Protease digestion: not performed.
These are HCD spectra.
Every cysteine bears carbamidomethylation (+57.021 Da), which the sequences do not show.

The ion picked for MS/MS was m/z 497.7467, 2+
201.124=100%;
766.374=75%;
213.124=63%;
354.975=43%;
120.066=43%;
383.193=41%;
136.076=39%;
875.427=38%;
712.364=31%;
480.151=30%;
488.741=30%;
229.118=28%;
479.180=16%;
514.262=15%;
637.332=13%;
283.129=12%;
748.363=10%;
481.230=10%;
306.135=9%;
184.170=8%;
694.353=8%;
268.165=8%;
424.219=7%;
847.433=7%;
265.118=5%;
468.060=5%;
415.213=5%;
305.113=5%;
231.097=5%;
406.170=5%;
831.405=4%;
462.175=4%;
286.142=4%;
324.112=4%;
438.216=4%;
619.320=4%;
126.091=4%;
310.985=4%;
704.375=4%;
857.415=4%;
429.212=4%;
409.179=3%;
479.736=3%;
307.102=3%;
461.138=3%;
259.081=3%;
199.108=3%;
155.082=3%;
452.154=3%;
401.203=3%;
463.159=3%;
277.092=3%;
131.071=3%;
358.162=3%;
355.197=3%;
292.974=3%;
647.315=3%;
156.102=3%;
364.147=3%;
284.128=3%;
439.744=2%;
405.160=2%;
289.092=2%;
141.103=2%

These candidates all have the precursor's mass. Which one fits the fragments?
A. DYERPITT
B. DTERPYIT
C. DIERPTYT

DIERPTYT (C). Number of matched b and y ions: 3 for A, 3 for B and 11 for C.

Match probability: 99%
Identified fragments:
y1	120.066
y2	283.129
y4	481.230
y5	637.332
y6	766.374
b2	229.118
b3	358.162
b4	514.262
b6	712.364
b7	875.427
b7^2	438.216
y2-H2O	265.118
y5-H2O	619.320
y6-H2O	748.363
b6-H2O	694.353
b7-H2O	857.415
b7-H2O^2	429.212
a2	201.124
a7	847.433
precursor-H2O^2	488.741
internal PT	199.108
imm(Y)	136.076